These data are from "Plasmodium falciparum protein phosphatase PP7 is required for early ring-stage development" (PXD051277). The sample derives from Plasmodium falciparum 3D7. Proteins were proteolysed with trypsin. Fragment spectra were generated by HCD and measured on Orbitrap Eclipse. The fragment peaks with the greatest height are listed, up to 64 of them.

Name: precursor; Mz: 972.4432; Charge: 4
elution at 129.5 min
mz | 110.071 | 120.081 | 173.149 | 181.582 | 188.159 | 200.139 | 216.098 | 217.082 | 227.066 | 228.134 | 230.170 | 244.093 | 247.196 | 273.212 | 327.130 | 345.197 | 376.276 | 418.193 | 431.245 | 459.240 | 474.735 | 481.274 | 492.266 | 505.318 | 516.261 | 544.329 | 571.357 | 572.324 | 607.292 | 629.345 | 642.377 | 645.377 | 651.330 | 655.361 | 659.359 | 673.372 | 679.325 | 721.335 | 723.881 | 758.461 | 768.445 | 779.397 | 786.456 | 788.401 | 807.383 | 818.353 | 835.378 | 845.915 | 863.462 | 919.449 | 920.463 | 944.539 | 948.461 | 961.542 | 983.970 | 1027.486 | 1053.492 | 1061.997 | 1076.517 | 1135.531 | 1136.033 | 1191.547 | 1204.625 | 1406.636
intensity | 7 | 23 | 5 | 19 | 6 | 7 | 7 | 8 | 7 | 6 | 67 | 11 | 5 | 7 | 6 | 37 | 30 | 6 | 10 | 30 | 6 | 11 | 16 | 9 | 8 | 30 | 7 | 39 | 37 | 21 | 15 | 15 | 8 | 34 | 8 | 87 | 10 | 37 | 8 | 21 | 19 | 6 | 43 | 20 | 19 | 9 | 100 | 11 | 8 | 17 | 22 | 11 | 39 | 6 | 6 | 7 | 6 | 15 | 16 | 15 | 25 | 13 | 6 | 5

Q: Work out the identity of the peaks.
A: imm H 110.071 | imm F 120.081 | int(NI-CO) 200.139 | int(TN) 216.098 | int(DT) 217.082 | int(NI) 228.134 | tag ion 230.170 | int(QD) 244.093 | b1 345.197 | y1 376.276 | y5^2+ 481.274 | b2 492.266 | y2 505.318 | b3 607.292 | y3 642.377 | y8^2+ 659.359 | b4 721.335 | y9^2+ 723.881 | y10-H2O^2+ 779.397 | y10^2+ 788.401 | a5 807.383 | b5-NH3 818.353 | b5 835.378 | y11^2+ 845.915 | y12^2+ 919.449 | a6 920.463 | b6 948.461 | y5 961.542 | y13^2+ 983.970 | y14^2+ 1027.486 | y15-H3PO4^2+ 1061.997 | b7 1076.517 | y16-H3PO4^2+ 1135.531 | y16-H3PO4^2+ 13C 1136.033 | b8 1191.547 | y7 1204.625 | b10 1406.636

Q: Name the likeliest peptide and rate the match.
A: (+229.16)-DFDNNIQDTNLFS(+79.97)SEFDEELNEYRHEK(+229.16) [fairly high] / (+229.16)-DFDNNIQDTNLFSS(+79.97)EFDEELNEYRHEK(+229.16) [very low]
Positional isomers that this scan does not fully resolve.

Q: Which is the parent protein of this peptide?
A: Uncharacterized protein (PF3D7_1138700, Q8IHX8), residues 214 to 240.

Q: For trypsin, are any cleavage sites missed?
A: Number missed: 1, directly after R24.

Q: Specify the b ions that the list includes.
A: b1, b2, b3, b4, b5, b6, b7, b8 and b10.